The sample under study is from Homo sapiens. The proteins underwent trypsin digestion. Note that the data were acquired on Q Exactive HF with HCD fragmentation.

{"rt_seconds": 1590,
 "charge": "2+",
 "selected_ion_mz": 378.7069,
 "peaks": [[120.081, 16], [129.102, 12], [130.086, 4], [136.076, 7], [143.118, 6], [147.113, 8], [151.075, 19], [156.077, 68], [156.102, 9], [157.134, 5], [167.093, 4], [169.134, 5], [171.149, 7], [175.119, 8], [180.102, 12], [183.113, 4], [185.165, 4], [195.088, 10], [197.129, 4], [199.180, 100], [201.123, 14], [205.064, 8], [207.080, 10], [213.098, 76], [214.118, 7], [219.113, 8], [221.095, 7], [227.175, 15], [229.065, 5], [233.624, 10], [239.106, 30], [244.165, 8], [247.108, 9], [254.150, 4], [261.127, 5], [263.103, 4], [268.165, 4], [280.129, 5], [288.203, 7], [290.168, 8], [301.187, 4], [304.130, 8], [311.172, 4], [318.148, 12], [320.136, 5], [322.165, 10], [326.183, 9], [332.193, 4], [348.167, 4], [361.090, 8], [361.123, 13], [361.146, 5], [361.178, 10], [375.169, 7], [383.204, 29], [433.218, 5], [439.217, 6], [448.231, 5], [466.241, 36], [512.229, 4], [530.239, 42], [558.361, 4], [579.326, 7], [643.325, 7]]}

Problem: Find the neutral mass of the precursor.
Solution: From (m/z − 1.00728) × 2 we get 755.399 Da.

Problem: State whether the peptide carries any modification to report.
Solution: Yes, it is modified: oxidation on M3.

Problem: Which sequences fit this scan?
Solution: LIM(ox)GIGH [firm]

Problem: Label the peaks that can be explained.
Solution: y1 (156.077), y2-H2O (195.088), a2 (199.180), int. M(ox)G (205.064), y2 (213.098), b2 (227.175), int. IM(ox) (261.127), y6-CH4SO 2+ (290.168), int. IM(ox)G (318.148), y6 2+ (322.165), y3 (326.183), int. M(ox)GIG (375.169), y4 (383.204), y5-CH4SO (466.241), y5 (530.239), y6-CH4SO (579.326), y6 (643.325)

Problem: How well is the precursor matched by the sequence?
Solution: Expected m/z 378.7073; deviation -1.0 ppm.

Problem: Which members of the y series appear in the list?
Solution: y1, y2, y3, y4, y5 and y6.